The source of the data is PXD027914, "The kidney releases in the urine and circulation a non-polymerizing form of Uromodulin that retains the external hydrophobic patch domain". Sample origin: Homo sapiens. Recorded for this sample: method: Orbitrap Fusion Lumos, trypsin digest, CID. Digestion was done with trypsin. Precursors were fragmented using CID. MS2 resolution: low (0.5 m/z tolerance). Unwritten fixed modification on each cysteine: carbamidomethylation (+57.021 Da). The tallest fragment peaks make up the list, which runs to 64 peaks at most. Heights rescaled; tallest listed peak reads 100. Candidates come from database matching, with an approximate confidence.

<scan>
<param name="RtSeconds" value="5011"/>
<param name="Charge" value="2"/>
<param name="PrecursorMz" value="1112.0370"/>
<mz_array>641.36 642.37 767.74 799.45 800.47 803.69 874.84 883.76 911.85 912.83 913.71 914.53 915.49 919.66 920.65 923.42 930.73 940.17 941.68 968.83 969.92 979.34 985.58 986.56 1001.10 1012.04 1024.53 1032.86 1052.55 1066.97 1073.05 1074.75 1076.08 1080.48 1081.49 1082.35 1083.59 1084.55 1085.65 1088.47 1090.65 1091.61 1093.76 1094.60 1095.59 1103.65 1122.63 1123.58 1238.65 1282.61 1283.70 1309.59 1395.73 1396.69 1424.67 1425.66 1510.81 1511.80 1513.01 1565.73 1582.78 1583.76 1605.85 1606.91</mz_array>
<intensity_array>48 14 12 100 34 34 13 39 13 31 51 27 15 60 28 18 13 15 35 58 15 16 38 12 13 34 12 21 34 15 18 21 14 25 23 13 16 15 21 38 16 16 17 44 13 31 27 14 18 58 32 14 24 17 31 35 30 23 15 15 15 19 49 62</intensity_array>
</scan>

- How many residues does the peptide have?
  22 residues long.

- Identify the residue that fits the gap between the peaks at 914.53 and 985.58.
  The gap equals 71.05 and corresponds to alanine (A), which has a residue mass of 71.04.

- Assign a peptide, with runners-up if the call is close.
  GTEGLCPLLCHADGTPLGAGAR
Estimated confidence: high

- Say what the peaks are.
  799.45: y9, 1282.61: y13, 968.83: y19++, 1605.85: y16, 641.36: y7, 883.76: y17++, 985.58: y11, 800.47: y9 13C, 803.69: y16++, 1283.70: y13 13C, 1424.67: b13, 1122.63: y12, 914.53: y10, 1395.73: y14, 923.42: b9-H2O, 1238.65: b11, 1396.69: y14 13C, 1083.59: b10-H2O or y21++, 1582.78: b15, 940.17: y18++, 915.49: y10 13C, 1309.59: b12, 1123.58: y12 13C, 642.37: y7 13C, 986.56: y11 13C

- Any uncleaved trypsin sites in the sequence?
  Zero missed sites.

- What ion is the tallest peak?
  The peak at m/z 799.45 comes from y9, that is, the last 9 residues (GTPLGAGAR), charge 1+.

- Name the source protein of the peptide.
  Glutathione hydrolase 6 (GGT6, Q6P531), residues 227 to 248.